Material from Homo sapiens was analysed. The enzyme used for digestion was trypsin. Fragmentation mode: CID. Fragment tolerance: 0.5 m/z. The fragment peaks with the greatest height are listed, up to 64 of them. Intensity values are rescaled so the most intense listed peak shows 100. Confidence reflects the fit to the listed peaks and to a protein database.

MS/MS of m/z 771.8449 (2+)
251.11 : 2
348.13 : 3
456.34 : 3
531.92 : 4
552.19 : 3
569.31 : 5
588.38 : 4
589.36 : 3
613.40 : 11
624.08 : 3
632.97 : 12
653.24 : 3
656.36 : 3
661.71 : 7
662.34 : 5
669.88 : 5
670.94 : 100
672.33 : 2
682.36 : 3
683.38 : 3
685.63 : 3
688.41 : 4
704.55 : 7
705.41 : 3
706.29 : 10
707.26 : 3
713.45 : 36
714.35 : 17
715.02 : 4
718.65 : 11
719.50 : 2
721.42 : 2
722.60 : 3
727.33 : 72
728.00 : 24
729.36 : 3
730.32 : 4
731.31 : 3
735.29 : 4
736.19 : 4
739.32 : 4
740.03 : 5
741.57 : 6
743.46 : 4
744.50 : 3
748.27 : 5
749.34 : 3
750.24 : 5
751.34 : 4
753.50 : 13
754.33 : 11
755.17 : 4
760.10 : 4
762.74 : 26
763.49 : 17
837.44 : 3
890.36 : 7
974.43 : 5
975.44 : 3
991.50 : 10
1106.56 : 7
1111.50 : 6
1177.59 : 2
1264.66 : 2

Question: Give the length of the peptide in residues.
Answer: The peptide is 14 residues long.

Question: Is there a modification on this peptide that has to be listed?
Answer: No, none to report.

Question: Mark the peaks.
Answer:
670.94 → b12²⁺
727.33 → b13²⁺
762.74 → parent-H2O²⁺
632.97 → y12²⁺
613.40 → b11²⁺
991.50 → y9
706.29 → y6
1106.56 → y10
1111.50 → b10
748.27 → b7-H2O
569.31 → y5
688.41 → y6-H2O
837.44 → b8
552.19 → b5
749.34 → b7-H2O 13C
348.13 → b3-H2O
653.24 → b6
707.26 → y6 13C
1264.66 → y12
251.11 → a2
1177.59 → y11

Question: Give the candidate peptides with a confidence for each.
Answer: DYSADTLAHHNDIA (very strong)

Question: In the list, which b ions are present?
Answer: b5, b6, b8, b10, b11, b12 and b13.